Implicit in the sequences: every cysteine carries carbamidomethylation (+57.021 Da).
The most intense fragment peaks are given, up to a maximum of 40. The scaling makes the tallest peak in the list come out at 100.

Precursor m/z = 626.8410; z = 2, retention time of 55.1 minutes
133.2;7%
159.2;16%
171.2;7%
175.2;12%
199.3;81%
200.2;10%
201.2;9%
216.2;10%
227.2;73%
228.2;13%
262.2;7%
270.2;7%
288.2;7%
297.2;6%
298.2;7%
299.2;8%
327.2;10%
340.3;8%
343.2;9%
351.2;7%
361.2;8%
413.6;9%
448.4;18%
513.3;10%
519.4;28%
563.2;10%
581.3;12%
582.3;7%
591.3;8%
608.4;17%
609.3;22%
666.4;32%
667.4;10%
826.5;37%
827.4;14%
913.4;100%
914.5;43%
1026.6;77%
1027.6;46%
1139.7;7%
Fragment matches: 175.2 = y1; 199.3 = a2; 227.2 = b2; 262.2 = y2; 340.3 = b3; 343.2 = y3-H2O; 361.2 = y3; 448.4 = y4; 519.4 = y5; 666.4 = y6; 667.4 = y6 13C; 826.5 = y7; 827.4 = y7 13C; 913.4 = y8; 914.5 = y8 13C; 1026.6 = y9; 1027.6 = y9 13C; 1139.7 = y10
Top candidate: LLLSCFASVSR, near certain
Mods: only the fixed ones; Elemental formula: C55H93N15O16S; Share of listed intensity explained: 73%; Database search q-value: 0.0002; Source protein: Uncharacterized protein (Tb10.6k15.1120, Q38A46); Location: 74-84; Organism: Trypanosoma brucei; Neutral mass: 1251.667 Da; Residues the ladder does not order: none

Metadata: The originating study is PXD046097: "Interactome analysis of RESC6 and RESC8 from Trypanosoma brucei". The sample is from Trypanosoma brucei. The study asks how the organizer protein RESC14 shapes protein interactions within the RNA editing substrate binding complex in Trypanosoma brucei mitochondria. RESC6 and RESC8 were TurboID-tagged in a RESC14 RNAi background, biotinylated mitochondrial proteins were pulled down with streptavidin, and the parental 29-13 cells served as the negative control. The proteins underwent trypsin digestion. Instrument used: Orbitrap Fusion Lumos. Fragmentation used: HCD. The fragment scans are low resolution (about ±0.5 m/z).